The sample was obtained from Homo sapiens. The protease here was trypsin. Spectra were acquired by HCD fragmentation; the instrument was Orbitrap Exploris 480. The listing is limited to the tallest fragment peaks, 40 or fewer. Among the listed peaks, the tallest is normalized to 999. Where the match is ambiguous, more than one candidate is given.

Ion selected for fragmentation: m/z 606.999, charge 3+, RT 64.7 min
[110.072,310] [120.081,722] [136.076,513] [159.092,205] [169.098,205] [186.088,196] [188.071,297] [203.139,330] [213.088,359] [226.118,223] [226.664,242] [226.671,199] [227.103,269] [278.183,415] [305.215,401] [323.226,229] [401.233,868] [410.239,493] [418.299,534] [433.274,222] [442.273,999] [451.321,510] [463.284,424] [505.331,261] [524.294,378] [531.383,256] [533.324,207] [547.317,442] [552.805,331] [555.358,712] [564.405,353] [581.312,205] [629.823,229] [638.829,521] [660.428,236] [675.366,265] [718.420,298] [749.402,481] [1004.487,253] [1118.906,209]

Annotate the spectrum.
b1 442.273
b4-H2O 2+ 401.233
b2 555.358
b9 2+ 638.829
imm Y 136.076
b4 2+ 410.239
b2 2+ 278.183
tag ion 305.215
b6 2+ 524.294
b7 2+ 552.805
y2 203.139
imm H 110.072
b3 718.420
b9-H2O 2+ 629.823
b8 2+ 581.312
int. NA 186.088

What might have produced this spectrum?
(+304.21)-HLYTLDGGDIINAL
Assignment confidence: near certain, 99%

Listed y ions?
y2.

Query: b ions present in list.
b1, b2, b3, b4, b6, b7, b8 and b9.